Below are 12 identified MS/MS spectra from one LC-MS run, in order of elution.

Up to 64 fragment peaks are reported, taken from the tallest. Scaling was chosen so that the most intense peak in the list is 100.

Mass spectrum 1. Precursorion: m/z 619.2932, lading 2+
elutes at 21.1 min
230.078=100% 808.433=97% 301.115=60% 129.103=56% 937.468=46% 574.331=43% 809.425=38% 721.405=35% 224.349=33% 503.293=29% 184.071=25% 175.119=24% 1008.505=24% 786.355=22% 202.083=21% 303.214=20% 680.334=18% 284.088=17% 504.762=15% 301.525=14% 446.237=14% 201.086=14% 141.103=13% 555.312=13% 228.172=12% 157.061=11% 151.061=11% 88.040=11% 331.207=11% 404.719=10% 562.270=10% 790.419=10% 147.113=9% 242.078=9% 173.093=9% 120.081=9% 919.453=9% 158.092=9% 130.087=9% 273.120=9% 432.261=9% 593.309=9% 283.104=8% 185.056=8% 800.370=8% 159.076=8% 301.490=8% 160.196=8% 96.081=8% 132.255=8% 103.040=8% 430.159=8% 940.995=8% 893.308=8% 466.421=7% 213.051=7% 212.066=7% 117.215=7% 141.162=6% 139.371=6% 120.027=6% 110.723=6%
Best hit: NDAESFAAERK
Confidence: 99%
Modified residues: none
Molecular formula: C51H80N16O20
Calculated mass: 1236.5735 Da
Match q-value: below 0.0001
Measured neutral mass: 1236.572 Da
Fragment matches:
imm(D): 88.040
imm(F): 120.081
y1-H2O: 129.103
y1-NH3: 130.087
y1: 147.113
internal-AE-CO: 173.093
internal-AE: 201.086
a2: 202.083
b2-H2O: 212.066
b2-NH3: 213.051
b2: 230.078
a3: 273.120
b3-H2O: 283.104
b3-NH3: 284.088
b3: 301.115
y2: 303.214
y7 2+: 404.719
b4: 430.159
y3: 432.261
y4: 503.293
y9 2+: 504.762
y10 2+: 562.270
y5: 574.331
y6: 721.405
y7-H2O: 790.419
y7: 808.433
y8-H2O: 919.453
y8: 937.468
y9: 1008.505

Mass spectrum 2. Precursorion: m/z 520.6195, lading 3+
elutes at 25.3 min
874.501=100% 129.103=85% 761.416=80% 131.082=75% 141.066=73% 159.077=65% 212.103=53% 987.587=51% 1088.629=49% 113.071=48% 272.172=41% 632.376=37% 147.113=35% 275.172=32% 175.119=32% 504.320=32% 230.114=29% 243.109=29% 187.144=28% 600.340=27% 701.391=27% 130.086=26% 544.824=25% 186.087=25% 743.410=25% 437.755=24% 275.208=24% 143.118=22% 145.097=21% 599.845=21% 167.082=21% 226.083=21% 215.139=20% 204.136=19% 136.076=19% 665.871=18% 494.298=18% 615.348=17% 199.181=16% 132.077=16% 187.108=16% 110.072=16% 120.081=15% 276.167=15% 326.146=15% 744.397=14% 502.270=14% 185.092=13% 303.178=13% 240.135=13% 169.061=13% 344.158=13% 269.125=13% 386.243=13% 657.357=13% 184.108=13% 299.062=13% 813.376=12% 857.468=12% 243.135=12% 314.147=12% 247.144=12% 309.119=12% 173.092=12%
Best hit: GTANQTLLEQTQKK
Confidence: 99%
Modified residues: none
Molecular formula: C65H114N20O24
Calculated mass: 1558.8315 Da
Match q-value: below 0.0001
Measured neutral mass: 1558.837 Da
Fragment matches:
y1-H2O: 129.103
y1-NH3: 130.086
a2: 131.082
b2-H2O: 141.066
internal-TA-CO: 145.097
y1: 147.113
b2: 159.077
internal-TA: 173.092
internal-AN: 186.087
internal-TL-CO: 187.144
b3-H2O: 212.103
internal-TL: 215.139
b3: 230.114
internal-NQ: 243.109
internal-LE: 243.135
y2: 275.208
internal-ANQ: 314.147
b4-H2O: 326.146
b4: 344.158
y3-NH3: 386.243
y7 2+: 437.755
y8 2+: 494.298
y4: 504.320
y9 2+: 544.824
y10-H2O 2+: 599.845
y10-NH3 2+: 600.340
y5-NH3: 615.348
y5: 632.376
y11-NH3 2+: 657.357
y11 2+: 665.871
y12 2+: 701.391
y6-H2O: 743.410
y6-NH3: 744.397
y6: 761.416
y7-NH3: 857.468
y7: 874.501
y8: 987.587
y9: 1088.629

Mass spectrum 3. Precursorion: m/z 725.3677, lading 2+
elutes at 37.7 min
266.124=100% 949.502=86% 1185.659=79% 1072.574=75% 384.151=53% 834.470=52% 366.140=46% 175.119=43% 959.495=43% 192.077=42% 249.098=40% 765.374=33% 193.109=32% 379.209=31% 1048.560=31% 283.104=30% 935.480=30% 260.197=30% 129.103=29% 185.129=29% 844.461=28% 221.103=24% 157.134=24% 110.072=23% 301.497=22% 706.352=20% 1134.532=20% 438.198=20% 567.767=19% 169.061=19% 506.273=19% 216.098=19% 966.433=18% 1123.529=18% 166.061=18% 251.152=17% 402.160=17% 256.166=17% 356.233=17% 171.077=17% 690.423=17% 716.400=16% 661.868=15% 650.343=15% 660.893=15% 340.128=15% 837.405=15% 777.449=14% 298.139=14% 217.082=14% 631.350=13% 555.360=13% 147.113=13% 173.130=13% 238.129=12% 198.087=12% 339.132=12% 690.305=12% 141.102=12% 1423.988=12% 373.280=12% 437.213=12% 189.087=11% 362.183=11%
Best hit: EGNTVDGSGPYILK
Confidence: 99%
Modified residues: none
Molecular formula: C63H100N16O23
Calculated mass: 1448.7147 Da
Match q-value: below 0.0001
Measured neutral mass: 1448.721 Da
Fragment matches:
y1-H2O: 129.103
y1: 147.113
b2-H2O: 169.061
y2: 260.197
b3-H2O: 283.104
y3: 373.280
b4-H2O: 384.151
b4: 402.160
y6: 690.423
y7: 777.449
y8: 834.470
y9: 949.502
y10: 1048.560

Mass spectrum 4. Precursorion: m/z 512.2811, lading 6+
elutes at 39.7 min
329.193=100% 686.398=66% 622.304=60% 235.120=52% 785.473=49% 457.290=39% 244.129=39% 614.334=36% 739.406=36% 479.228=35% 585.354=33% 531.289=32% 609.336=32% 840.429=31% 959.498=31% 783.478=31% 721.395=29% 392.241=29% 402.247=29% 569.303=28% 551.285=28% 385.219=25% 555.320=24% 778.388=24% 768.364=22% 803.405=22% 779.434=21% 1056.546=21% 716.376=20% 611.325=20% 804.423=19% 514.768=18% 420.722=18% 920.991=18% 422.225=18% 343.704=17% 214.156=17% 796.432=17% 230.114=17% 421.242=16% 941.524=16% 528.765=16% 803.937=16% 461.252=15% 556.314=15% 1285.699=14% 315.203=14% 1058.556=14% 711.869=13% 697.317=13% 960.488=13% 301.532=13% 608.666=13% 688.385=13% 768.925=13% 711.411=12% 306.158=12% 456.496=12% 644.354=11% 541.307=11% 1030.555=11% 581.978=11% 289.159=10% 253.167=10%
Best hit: AVLRDPSFSVGVPHALHTQDGVVTQKPGR
Confidence: 90%
Modified residues: none
Molecular formula: C135H218N42O40
Calculated mass: 3067.6315 Da
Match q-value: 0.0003
Measured neutral mass: 3067.643 Da
Fragment matches:
internal-SVG: 244.129
internal-PHA: 306.158
y3: 329.193
y6 2+: 343.704
internal-LRD: 385.219
y4: 457.290
b5: 555.320
y16 3+: 581.978
y5: 585.354
y17 3+: 614.334
y6: 686.398
y13 2+: 711.869
b7-H2O: 721.395
b7: 739.406
y7: 785.473
y15 2+: 803.937
y17 2+: 920.991
y12: 1285.699

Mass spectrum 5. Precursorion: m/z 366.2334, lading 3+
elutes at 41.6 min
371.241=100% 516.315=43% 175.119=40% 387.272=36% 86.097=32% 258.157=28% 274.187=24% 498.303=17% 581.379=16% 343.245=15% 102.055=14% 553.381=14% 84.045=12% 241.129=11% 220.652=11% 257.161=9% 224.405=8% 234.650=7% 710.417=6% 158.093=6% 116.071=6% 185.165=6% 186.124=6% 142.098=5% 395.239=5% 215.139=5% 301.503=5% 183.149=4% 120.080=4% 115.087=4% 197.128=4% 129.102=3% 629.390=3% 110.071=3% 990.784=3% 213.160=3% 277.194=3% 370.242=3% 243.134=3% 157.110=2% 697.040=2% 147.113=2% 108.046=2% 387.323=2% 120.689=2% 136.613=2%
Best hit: TRLPLEIVR
Confidence: 99%
Modified residues: none
Molecular formula: C49H89N15O13
Calculated mass: 1095.6764 Da
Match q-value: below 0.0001
Measured neutral mass: 1095.678 Da
Fragment matches:
imm(E-H2O): 84.045
imm(L/I): 86.097
imm(E): 102.055
y1-H2O: 157.110
y1-NH3: 158.093
y1: 175.119
internal-IV-CO: 185.165
b3 2+: 186.124
internal-IV: 213.160
internal-LE-CO: 215.139
b4 2+: 234.650
b2-NH3: 241.129
internal-LE: 243.134
y2-NH3: 257.161
b2: 258.157
y2: 274.187
a3: 343.245
y3-NH3: 370.242
b3: 371.241
y3: 387.272
y4-H2O: 498.303
y4: 516.315
a5: 553.381
b5: 581.379
b6: 710.417

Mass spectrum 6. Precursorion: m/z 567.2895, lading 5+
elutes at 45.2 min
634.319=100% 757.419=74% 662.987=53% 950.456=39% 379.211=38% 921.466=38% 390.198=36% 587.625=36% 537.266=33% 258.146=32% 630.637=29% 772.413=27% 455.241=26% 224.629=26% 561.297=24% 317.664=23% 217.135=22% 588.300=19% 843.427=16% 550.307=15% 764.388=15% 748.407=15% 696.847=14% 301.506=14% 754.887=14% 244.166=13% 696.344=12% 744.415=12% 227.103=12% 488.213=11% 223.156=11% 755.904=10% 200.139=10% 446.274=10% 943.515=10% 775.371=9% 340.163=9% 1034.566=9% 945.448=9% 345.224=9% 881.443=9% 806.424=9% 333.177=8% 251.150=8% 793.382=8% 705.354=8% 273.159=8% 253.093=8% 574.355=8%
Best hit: RVNTGMIHINDGTVHDEPIVPFGGEK
Confidence: 90%
Modified residues: none
Molecular formula: C123H194N36O39S
Calculated mass: 2831.4025 Da
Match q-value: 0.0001
Measured neutral mass: 2831.411 Da
Fragment matches:
internal-IH-CO: 223.156
internal-EP: 227.103
internal-IH: 251.150
internal-HD: 253.093
y2-H2O: 258.146
y6 2+: 317.664
y3: 333.177
y4: 390.198
b8 2+: 455.241
internal-PFGGE: 488.213
y5: 537.266
b16 3+: 587.625
b17 3+: 630.637
y6: 634.319
b18 3+: 662.987
b13-H2O 2+: 696.344
b13-H2O 2+ 13C: 696.847
b13 2+: 705.354
a7: 744.415
b14 2+: 754.887
b7: 772.413
y9: 943.515
b17 2+: 945.448
Another precursor seems to contribute: IGDGKVWSVPVDTAVR/3 at m/z 566.98, with y3 345.224, y4 446.274, y5 561.297, y7 757.419

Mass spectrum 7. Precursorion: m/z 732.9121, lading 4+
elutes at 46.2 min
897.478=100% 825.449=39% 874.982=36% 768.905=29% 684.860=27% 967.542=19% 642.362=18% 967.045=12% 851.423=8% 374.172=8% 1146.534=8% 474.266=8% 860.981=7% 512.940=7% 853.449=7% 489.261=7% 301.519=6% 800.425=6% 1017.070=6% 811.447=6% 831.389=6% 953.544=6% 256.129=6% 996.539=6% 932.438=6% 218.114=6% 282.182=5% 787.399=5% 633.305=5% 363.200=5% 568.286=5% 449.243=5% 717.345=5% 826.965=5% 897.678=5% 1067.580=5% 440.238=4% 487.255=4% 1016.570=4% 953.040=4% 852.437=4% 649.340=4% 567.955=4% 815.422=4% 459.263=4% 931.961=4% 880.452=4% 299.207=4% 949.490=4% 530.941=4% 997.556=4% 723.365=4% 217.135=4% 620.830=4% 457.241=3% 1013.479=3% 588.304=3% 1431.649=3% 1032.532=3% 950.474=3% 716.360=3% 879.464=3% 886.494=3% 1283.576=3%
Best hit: HRRPEPVAAPEGAPALVLAVPGTPAPTTR
Confidence: 90%
Modified residues: none
Molecular formula: C130H214N40O37
Calculated mass: 2927.6094 Da
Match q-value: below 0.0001
Measured neutral mass: 2927.619 Da
Fragment matches:
internal-PGT: 256.129
internal-PAL: 282.182
y7-H2O 2+: 363.200
y9-H2O 2+: 440.238
y9 2+: 449.243
y4-NH3: 457.241
y4: 474.266
b14 3+: 489.261
b15 3+: 512.940
b11 2+: 620.830
y6: 642.362
b12 2+: 649.340
b13 2+: 684.860
b15 2+: 768.905
y8: 800.425
b16 2+: 825.449
b17 2+: 874.982
y9-H2O: 879.464
y9-NH3: 880.452
y9: 897.478
b19 2+: 967.045
b19 2+ 13C: 967.542
y10: 996.539
b20 2+: 1016.570
b20 2+ 13C: 1017.070
y11: 1067.580

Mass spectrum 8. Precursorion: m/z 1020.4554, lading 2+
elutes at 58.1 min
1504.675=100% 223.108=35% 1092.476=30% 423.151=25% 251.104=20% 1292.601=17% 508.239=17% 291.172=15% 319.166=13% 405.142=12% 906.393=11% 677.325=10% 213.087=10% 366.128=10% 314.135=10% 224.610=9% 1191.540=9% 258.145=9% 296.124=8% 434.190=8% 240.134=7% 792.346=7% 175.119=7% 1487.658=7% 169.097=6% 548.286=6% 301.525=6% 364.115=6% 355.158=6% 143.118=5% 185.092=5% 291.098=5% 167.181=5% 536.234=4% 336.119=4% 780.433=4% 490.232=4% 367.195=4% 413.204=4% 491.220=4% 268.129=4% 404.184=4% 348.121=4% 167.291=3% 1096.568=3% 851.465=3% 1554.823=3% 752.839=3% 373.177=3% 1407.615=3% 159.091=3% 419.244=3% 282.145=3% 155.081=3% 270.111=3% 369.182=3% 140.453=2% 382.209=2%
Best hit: SYDGIPDTVWNDEELMR
Confidence: 99%
Modified residues: none
Molecular formula: C88H130N22O32S
Calculated mass: 2038.8942 Da
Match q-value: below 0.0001
Measured neutral mass: 2038.896 Da
Fragment matches:
imm(W): 159.091
y1: 175.119
internal-PD-CO: 185.092
internal-PD: 213.087
a2: 223.108
b2: 251.104
internal-PDT-H2O: 296.124
internal-PDT: 314.135
internal-YDG: 336.119
b3-H2O: 348.121
b3: 366.128
b4-H2O: 405.142
internal-PDTV: 413.204
y3: 419.244
b4: 423.151
a5: 508.239
b5: 536.234
y4: 548.286
y5: 677.325
y12 2+: 752.839
y6: 792.346
y7: 906.393
y8: 1092.476
y9: 1191.540
y10: 1292.601
y11: 1407.615
y12-NH3: 1487.658
y12: 1504.675

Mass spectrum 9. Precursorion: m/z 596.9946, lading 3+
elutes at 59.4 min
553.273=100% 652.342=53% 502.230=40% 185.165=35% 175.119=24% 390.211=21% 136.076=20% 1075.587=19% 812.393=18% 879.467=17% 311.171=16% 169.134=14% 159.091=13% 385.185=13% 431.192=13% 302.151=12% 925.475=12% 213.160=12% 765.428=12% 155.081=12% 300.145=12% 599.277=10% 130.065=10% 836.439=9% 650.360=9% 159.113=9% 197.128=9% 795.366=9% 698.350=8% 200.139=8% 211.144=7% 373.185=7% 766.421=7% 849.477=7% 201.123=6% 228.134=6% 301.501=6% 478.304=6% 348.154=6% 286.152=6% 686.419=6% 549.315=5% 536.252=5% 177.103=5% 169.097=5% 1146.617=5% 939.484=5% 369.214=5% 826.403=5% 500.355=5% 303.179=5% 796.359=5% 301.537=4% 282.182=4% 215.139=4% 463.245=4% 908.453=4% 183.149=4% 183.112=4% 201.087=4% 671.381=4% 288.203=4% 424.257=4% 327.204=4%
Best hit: LVPGFEAPVNLVYSQR
Confidence: 99%
Modified residues: none
Molecular formula: C83H129N21O23
Calculated mass: 1787.9570 Da
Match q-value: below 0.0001
Measured neutral mass: 1787.962 Da
Fragment matches:
imm(Y): 136.076
internal-PG: 155.081
internal-AP: 169.097
internal-VP-CO: 169.134
y1: 175.119
a2: 185.165
internal-VP: 197.128
internal-NL-CO: 200.139
internal-EA: 201.087
b2: 213.160
internal-NL: 228.134
y2-NH3: 286.152
internal-PGF: 302.151
y2: 303.179
internal-PVN: 311.171
internal-VNL: 327.204
internal-FEA: 348.154
y3-NH3: 373.185
y3: 390.211
internal-PVNL: 424.257
internal-PGFE: 431.192
internal-PGFEA: 502.230
y4-NH3: 536.252
y4: 553.273
y5: 652.342
y6: 765.428
y7: 879.467
y9: 1075.587
y10: 1146.617

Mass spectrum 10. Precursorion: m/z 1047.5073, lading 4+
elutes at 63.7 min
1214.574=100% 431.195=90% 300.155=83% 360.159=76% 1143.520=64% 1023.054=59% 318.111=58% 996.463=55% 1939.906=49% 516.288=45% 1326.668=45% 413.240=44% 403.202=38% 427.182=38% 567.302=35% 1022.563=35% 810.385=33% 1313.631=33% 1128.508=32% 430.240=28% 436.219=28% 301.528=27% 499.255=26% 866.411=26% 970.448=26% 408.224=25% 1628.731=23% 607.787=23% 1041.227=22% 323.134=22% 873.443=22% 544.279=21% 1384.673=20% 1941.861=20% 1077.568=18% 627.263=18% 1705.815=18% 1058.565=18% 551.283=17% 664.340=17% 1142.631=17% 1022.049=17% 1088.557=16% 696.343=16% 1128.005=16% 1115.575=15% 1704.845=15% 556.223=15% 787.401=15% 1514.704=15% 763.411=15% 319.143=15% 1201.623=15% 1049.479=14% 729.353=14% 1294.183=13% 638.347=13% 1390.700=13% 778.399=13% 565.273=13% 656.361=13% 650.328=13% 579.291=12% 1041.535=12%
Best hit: LMDALPSGSHLALSHTITSPSMPDVDEAVAFWNEHGTPR
Confidence: 90%
Modified residues: none
Molecular formula: C183H280N50O59S2
Calculated mass: 4185.9888 Da
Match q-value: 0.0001
Measured neutral mass: 4186.000 Da
Fragment matches:
internal-DAL: 300.155
internal-MDA: 318.111
b3: 360.159
a4: 403.202
internal-PDVD: 427.182
y4: 430.240
b4: 431.195
a5: 516.288
b5: 544.279
internal-PDVDE: 556.223
y5: 567.302
internal-PSGSHL: 579.291
y10 2+: 607.787
internal-PDVDEA: 627.263
y6: 696.343
y7: 810.385
y17 2+: 970.448
y8: 996.463
y20 2+: 1128.005
y20 2+ 13C: 1128.508
y10: 1214.574
y11: 1313.631
y12: 1384.673
y14: 1628.731
y17: 1939.906

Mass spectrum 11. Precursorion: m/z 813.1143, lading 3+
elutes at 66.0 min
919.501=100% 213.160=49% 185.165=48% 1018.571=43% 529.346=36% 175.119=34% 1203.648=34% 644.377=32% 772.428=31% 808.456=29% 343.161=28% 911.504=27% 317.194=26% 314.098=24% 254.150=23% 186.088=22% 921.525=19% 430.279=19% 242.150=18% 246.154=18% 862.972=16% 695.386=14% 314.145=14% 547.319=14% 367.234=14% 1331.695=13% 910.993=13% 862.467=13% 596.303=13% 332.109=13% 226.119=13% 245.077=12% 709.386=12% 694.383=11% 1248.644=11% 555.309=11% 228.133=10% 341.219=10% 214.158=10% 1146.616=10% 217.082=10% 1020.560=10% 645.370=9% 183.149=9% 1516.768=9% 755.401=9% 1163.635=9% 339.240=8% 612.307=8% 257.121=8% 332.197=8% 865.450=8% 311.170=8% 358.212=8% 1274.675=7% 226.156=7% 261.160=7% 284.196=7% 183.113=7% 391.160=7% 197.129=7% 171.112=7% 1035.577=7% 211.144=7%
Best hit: LVLGGDPGVLGGAGAGQVFQDVLAAR
Confidence: 99%
Modified residues: none
Molecular formula: C108H177N31O33
Calculated mass: 2436.3125 Da
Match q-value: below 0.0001
Measured neutral mass: 2436.321 Da
Fragment matches:
internal-LG: 171.112
y1: 175.119
a2: 185.165
internal-GQ: 186.088
b2: 213.160
internal-QV: 228.133
y2: 246.154
internal-PGV: 254.150
internal-AGQ: 257.121
internal-VLA: 284.196
internal-GAGQ: 314.145
y3: 317.194
internal-QDV: 343.161
internal-PGVL: 367.234
internal-FQD: 391.160
y4: 430.279
y5: 529.346
b6: 555.309
y6: 644.377
b8: 709.386
y7-NH3: 755.401
y7: 772.428
b9: 808.456
y8: 919.501
b10: 921.525
y9: 1018.571
b12: 1035.577
y10: 1146.616
b14: 1163.635
y11: 1203.648
y12: 1274.675
y13: 1331.695
y16: 1516.768

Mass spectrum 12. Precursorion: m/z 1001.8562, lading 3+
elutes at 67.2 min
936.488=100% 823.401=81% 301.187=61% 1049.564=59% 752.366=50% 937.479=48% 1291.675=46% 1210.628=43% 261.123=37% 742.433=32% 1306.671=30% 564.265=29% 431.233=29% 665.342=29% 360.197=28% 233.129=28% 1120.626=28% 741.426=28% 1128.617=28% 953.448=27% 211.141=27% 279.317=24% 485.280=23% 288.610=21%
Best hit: YALTDIPLPDGQTIAQGEAILASYAAANR
Confidence: 90%
Modified residues: none
Molecular formula: C133H211N35O44
Calculated mass: 3002.5349 Da
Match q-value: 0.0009
Measured neutral mass: 3002.547 Da
Fragment matches:
internal-IP: 211.141
y3: 360.197
y4: 431.233
b5: 564.265
y6: 665.342
y7: 752.366
y8: 823.401
y9: 936.488
y10: 1049.564
y11: 1120.626
y13: 1306.671

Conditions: The sample was obtained from Streptomyces peucetius subsp. caesius. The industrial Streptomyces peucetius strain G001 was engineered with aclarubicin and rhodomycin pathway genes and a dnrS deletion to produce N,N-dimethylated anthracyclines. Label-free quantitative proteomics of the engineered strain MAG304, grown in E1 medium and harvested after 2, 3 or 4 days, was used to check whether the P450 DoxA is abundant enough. Enzyme used for proteolysis: trypsin. Which instrument and fragmentation? Q Exactive HF and HCD.